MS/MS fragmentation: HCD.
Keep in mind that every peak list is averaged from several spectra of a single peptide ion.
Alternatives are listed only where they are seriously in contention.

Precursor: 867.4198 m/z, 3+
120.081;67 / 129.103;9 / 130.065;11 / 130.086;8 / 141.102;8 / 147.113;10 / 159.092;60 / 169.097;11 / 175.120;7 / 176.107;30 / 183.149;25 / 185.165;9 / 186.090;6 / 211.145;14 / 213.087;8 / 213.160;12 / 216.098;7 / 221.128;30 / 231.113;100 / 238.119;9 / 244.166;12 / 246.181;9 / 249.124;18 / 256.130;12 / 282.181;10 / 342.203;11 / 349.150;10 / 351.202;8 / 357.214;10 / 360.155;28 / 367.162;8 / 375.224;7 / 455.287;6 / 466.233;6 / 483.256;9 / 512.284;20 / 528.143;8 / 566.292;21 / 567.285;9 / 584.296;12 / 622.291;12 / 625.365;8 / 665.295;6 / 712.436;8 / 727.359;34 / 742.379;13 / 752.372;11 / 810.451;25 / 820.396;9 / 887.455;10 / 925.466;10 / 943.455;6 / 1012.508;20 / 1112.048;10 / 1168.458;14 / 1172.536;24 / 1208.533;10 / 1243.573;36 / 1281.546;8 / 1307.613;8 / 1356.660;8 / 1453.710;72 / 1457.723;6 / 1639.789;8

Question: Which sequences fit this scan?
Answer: FTEPASLNTWPIAC(+57.02)SDGQLHEVK
Reliability: 0.99

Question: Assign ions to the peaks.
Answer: F immonium (120.081); y1-H2O (129.103); y1-NH3 (130.086); internal-PA-CO (141.102); y1 (147.113); W immonium (159.092); internal-PA (169.097); internal-PI-CO (183.149); internal-GQ (186.090); internal-PI (211.145); internal-NT (216.098); a2 (221.128); b2-H2O (231.113); internal-PAS-H2O (238.119); y2 (246.181); b2 (249.124); internal-PAS (256.130); internal-PIA (282.181); y3-H2O (357.214); b3-H2O (360.155); y3 (375.224); internal-PASLN (483.256); y4 (512.284); internal-PASLNT (584.296); y11^2+ (622.291); y5 (625.365); y13^2+ (727.359); y7 (810.451); y14^2+ (820.396); y8 (925.466); b9-H2O (943.455); y9 (1012.508); y20^2+ (1112.048); y10 (1172.536); y11 (1243.573); y12 (1356.660); y13 (1453.710); y14 (1639.789)

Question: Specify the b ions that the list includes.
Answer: b2.